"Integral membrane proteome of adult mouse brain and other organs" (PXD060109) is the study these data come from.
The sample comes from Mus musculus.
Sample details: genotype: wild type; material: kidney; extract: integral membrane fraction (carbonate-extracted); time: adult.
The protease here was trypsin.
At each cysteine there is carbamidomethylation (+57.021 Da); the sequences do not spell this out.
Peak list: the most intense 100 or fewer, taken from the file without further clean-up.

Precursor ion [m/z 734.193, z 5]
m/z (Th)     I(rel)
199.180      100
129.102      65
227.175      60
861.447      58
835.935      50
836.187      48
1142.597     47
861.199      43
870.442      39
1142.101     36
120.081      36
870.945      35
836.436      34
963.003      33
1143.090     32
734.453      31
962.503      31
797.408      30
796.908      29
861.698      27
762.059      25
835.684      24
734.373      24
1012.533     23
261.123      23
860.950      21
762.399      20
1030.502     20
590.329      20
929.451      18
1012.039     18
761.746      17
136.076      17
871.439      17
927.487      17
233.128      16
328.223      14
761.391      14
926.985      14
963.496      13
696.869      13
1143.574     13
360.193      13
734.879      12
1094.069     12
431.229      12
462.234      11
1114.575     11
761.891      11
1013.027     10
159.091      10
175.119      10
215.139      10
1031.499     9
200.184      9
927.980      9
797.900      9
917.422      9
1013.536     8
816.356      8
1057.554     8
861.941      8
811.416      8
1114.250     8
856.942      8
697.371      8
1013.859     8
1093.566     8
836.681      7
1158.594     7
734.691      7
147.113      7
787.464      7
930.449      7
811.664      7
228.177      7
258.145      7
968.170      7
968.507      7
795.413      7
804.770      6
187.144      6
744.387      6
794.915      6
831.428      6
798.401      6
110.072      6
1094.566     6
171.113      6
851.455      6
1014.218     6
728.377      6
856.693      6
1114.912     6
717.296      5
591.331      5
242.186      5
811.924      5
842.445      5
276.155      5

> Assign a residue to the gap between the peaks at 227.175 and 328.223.
Spacing 101.048 -> threonine (T), residue mass 101.048.

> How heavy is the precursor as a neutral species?
The calculation (m/z − 1.00728) × 5 returns 3665.929 Da.

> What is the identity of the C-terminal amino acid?
K = lysine.

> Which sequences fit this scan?
LLTPGFHYDVLKPYVAIFAESTRVMLDKWEK (firm, 99%)

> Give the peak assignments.
110.072 = H immonium; 120.081 = F immonium; 129.102 = y(1)-H2O; 136.076 = Y immonium; 147.113 = y(1); 159.091 = W immonium; 171.113 = internal-VA; 187.144 = internal-LT-CO; 199.180 = a(2); 200.184 = a(2) M+1; 215.139 = internal-LT; 227.175 = b(2); 228.177 = b(2) M+1; 233.128 = internal-PY-CO; 242.186 = internal-LK; 258.145 = y(2)-H2O; 261.123 = internal-PY; 276.155 = y(2); 328.223 = b(3); 360.193 = internal-PYV; 431.229 = internal-PYVA; 462.234 = y(3); 590.329 = y(4); 591.331 = y(4) M+1; 696.869 = y(11) 2+; 697.371 = y(11) 2+ M+1; 717.296 = internal-PGFHYD; 761.391 = y(12) 2+; 761.891 = y(12) 2+ M+1; 796.908 = y(13) 2+; 797.408 = y(13) 2+ M+1; 870.442 = y(14) 2+; 870.945 = y(14) 2+ M+1; 871.439 = y(14) 2+ M+2; 926.985 = y(15) 2+; 927.487 = y(15) 2+ M+1; 962.503 = y(16) 2+; 963.003 = y(16) 2+ M+1; 963.496 = y(16) 2+ M+2; 1012.039 = y(17) 2+; 1012.533 = y(17) 2+ M+1; 1013.027 = y(17) 2+ M+2; 1013.536 = y(17) 2+ M+3; 1093.566 = y(18) 2+; 1094.069 = y(18) 2+ M+1; 1094.566 = y(18) 2+ M+2; 1142.101 = y(19) 2+; 1142.597 = y(19) 2+ M+1; 1143.090 = y(19) 2+ M+2; 1143.574 = b(10)

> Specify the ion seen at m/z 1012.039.
m/z 1012.039 corresponds to y(17) 2+, i.e. the last 17 residues (VAIFAESTRVMLDKWEK), charge 2+.

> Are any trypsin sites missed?
The peptide has 2, after R23 and K28.